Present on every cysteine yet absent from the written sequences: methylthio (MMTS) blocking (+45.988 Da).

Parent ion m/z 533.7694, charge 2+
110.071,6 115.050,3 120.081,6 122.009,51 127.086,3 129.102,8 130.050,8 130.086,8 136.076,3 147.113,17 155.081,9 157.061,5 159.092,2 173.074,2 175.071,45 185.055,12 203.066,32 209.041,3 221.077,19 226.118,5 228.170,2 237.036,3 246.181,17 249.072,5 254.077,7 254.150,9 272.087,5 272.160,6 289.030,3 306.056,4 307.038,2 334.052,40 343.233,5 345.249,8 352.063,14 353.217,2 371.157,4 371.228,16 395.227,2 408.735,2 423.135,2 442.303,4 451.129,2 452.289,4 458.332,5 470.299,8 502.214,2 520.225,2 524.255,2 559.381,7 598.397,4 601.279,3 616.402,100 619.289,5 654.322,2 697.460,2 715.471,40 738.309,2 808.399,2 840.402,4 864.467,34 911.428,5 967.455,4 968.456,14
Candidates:
1. DSCVGTLVVK: very high, 99%
Mods: only the fixed ones
Elemental formula: C44H79N11O15S2
Precursor mass error: +4.1 ppm
Matched intensity: 70%
Bond coverage: 8 of 9
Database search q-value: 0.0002
Protein match: Complement C3 (C3, P01026)
Precursor neutral mass: 1065.524 Da
Order not fixed by the main ion series: D1-S2
Marked peaks: 147.113 [y1]; 246.181 [y2]; 345.249 [y3]; 458.332 [y4]; 559.381 [y5]; 616.402 [y6]; 715.471 [y7]; 864.467 [y8]; 203.066 [b2]; 352.063 [b3]; 451.129 [b4]; 129.102 [y1-H2O]; 130.086 [y1-NH3]; 228.170 [y2-H2O]; 598.397 [y6-H2O]; 697.460 [y7-H2O]; 185.055 [b2-H2O]; 334.052 [b3-H2O]; 175.071 [a2]; 423.135 [a4]; 209.041 [SC-CO internal]; 221.077 [CV-CO internal]; 237.036 [SC internal]; 249.072 [CV internal]; 254.150 [GTL-H2O internal]; 272.160 [GTL internal]; 371.228 [VGTL internal]

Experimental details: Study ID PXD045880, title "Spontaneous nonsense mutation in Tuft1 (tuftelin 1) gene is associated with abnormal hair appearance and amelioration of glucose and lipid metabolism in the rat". Organism: Rattus norvegicus. The proteins underwent trypsin digestion. Instrument used: Orbitrap Exploris 480. Fragmentation used: HCD.